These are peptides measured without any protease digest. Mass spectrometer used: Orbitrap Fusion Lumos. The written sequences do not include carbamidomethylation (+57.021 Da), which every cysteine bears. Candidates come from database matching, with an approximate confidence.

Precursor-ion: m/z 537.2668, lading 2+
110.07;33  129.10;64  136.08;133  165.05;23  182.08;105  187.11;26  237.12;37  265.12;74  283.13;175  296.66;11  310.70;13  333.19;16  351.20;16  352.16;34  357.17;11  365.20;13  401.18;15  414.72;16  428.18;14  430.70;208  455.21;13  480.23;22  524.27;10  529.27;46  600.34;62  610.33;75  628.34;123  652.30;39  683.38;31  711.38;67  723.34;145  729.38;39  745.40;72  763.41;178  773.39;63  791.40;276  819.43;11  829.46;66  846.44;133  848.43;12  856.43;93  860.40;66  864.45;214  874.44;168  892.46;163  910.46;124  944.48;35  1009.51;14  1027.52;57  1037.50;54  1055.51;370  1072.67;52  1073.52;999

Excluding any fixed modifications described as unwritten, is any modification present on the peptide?
The answer is no.

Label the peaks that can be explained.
{"imm. Y": 136.08, "y1": 182.08, "y2-H2O": 265.12, "y2": 283.13, "b3": 401.18, "y3-H2O": 428.18, "b4": 529.27, "a5": 600.34, "b5-H2O": 610.33, "b5": 628.34, "a6": 763.41, "b6-H2O": 773.39, "b6": 791.40, "y6": 829.46, "a7": 864.45, "b7-H2O": 874.44, "b7": 892.46, "y7": 944.48, "prec": 1073.52}

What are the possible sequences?
EDRKVYTY, probability 0.99
Probable co-eluting peptide: DVHADRNTF (2+, m/z 537.75): b3 352.16, y5 652.30, y6 723.34, y7 860.40